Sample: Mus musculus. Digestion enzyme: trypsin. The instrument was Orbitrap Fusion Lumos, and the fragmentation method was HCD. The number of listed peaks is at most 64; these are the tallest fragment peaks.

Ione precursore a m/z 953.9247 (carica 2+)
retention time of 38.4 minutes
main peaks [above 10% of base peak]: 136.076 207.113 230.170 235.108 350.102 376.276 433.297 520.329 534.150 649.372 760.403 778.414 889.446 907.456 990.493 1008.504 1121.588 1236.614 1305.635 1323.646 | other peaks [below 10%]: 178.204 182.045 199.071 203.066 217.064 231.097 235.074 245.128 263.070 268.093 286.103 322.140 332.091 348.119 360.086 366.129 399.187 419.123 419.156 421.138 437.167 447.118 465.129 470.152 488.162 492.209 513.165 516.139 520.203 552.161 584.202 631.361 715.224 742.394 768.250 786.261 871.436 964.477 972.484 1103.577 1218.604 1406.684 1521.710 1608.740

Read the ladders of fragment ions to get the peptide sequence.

The uncharged mass of the precursor at m/z 953.9247 (2+) is 1905.835 Da.

The y-ion series, read from the C-terminus, with a start of 19.018 (water plus a proton):
y1 376.276: +357.258 = K(+229.16)
y2 433.297: +57.021 = G
y3 520.329: +87.032 = S
y4 649.372: +129.043 = E
y5 778.414: +129.042 = E
y6 907.456: +129.042 = E
y7 1008.504: +101.048 = T
y8 1121.588: +113.084 = L/I
y9 1236.614: +115.026 = D
y10 1323.646: +87.032 = S
Final y -> MH+: 583.20 = a gap (residues unknown)

Beginning at a proton (1.007), read the b ions from the N-terminus:
b2 235.108: +234.101 = a gap that fits A + Y, or F + S, or H + P (order open)
b3 322.140: +87.032 = S
b4 437.167: +115.027 = D
b5 584.202: +147.035 = M(+15.99)
b7 786.261: +202.059 = a gap that fits A + M, or D + S (order open)

These singly charged ions give only part of the sequence: <gap 234.101>SDM(+15.99)SDLTEEESGK(+229.16). Mass does not tell L from I, so L stands for either.

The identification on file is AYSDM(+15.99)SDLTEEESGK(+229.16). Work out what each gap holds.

234.101 Da is AY, whose residues add up to 234.100.
Total: 1905.835 Da calculated, 1905.835 Da from the precursor.

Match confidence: secure
Explained peaks: 136.076 [imm Y] | 203.066 [int SD] | 207.113 [a2+] | 217.064 [int M(+15.99)S-H2O] | 230.170 [cleaved tag] | 231.097 [int TE] | 235.074 [int M(+15.99)S] | 235.108 [b2+] | 263.070 [int DM(+15.99)] | 322.140 [b3+] | 332.091 [int SDM(+15.99)-H2O] | 348.119 [int YSD-H2O] | 350.102 [int SDM(+15.99)] | 366.129 [int YSD] | 376.276 [y1+] | 419.156 [b4-H2O+] | 433.297 [y2+] | 437.167 [b4+] | 465.129 [int DM(+15.99)SD] | 513.165 [int YSDM(+15.99)] | 520.203 [b5-CH4SO+] | 520.329 [y3+] | 584.202 [b5+] | 631.361 [y4-H2O+] | 649.372 [y4+] | 760.403 [y5-H2O+] | 768.250 [b7-H2O+] | 778.414 [y5+] | 786.261 [b7+] | 889.446 [y6-H2O+] | 907.456 [y6+] | 990.493 [y7-H2O+] | 1008.504 [y7+] | 1103.577 [y8-H2O+] | 1121.588 [y8+] | 1218.604 [y9-H2O+] | 1236.614 [y9+] | 1305.635 [y10-H2O+] | 1323.646 [y10+] | 1406.684 [y11-CH4SO+] | 1521.710 [y12-CH4SO+] | 1608.740 [y13-CH4SO+]